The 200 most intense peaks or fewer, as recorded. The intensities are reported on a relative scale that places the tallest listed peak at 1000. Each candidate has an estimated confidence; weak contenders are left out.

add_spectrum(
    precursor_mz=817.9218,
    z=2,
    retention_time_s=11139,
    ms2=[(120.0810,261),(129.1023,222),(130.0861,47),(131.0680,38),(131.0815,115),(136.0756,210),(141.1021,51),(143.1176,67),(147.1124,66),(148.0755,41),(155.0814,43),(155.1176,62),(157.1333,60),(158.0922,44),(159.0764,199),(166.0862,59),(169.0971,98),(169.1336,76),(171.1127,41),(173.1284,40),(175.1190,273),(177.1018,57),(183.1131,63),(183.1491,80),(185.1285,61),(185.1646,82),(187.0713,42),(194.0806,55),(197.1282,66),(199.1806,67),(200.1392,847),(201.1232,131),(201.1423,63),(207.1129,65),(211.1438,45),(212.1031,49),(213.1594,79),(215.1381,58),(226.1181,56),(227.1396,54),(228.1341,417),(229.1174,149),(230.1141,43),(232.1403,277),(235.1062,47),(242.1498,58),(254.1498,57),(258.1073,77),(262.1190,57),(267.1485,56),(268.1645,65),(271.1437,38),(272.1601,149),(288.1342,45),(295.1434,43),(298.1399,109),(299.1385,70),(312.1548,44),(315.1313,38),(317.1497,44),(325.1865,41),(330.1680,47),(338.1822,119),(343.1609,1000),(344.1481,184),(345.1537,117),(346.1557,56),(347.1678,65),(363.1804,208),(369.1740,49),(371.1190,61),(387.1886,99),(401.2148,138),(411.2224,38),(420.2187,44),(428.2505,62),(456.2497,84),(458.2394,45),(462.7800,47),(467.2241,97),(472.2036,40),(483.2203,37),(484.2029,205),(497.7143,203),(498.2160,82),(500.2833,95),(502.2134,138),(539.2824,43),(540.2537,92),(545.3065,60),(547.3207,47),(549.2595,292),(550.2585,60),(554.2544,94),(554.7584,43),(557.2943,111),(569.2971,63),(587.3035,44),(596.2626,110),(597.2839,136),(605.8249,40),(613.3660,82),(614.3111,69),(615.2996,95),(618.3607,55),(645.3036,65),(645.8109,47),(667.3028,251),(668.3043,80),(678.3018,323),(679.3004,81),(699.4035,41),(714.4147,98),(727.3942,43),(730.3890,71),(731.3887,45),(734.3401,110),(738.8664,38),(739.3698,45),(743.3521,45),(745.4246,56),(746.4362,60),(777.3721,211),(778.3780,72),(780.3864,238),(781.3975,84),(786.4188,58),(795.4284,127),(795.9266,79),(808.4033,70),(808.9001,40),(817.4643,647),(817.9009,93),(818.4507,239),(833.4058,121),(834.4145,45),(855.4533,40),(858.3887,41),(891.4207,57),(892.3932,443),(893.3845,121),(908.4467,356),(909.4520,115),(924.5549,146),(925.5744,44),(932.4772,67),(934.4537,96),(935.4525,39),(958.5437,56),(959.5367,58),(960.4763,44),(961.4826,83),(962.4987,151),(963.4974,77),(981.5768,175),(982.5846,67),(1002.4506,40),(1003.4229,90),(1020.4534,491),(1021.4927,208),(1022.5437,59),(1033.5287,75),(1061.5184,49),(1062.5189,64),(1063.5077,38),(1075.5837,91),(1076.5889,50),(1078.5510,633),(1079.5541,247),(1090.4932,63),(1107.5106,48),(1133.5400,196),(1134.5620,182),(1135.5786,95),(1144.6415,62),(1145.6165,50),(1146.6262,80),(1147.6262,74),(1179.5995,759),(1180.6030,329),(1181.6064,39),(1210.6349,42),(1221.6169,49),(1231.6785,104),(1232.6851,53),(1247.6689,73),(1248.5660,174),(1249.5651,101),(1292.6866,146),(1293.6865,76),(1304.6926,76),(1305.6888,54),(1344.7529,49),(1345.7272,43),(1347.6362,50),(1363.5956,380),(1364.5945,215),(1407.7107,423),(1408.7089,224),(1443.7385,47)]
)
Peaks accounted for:
* 343.16 = b3
* 200.14 = a2
* 1179.60 = y10
* 1078.55 = y9
* 1407.71 = y12
* 228.13 = b2
* 908.45 = y7
* 1180.60 = y10 iso1
* 175.12 = y1
* 667.30 = y5
* 1079.55 = y9 iso1
* 780.39 = y6
* 1408.71 = y12 iso1
* 136.08 = imm(Y)
* 272.16 = LTG internal
* 1292.69 = y11
* 338.18 = y2
* 909.45 = y7 iso1
* 557.29 = b5
* 596.26 = y4
* 387.19 = DLTG internal
* 467.22 = y3
* 456.25 = b4
* 668.30 = y5 iso1
* 1293.69 = y11 iso1
* 614.31 = b6
* 1062.52 = y9-NH3 iso1
* 201.14 = a2 iso1
* 428.25 = a4
* 1022.54 = b10-NH3
* 254.15 = LTG-H2O internal
* 891.42 = y7-NH3
* 1061.52 = y9-NH3
* 330.17 = DLT internal
* 312.15 = DLT-H2O internal
* 158.09 = y1-NH3
* 727.39 = b7
* 539.28 = b5-H2O
* 699.40 = a7
* 855.45 = b8
* 1181.61 = y10 iso2
Sequence: (cam)-GLDLTGLQIAEEYR
Match probability: 35%
Competing matches: (cam)-GLDITGLQIAEEYR, probability 35%
The sequence fits with Ile and with Leu.

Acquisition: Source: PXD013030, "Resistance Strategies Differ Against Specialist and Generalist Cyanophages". Recorded for this sample: organism: Synechococcus; treatment: cyanophage infection. The sample was digested using trypsin. Fragmentation was carried out by HCD, with Q Exactive as the instrument.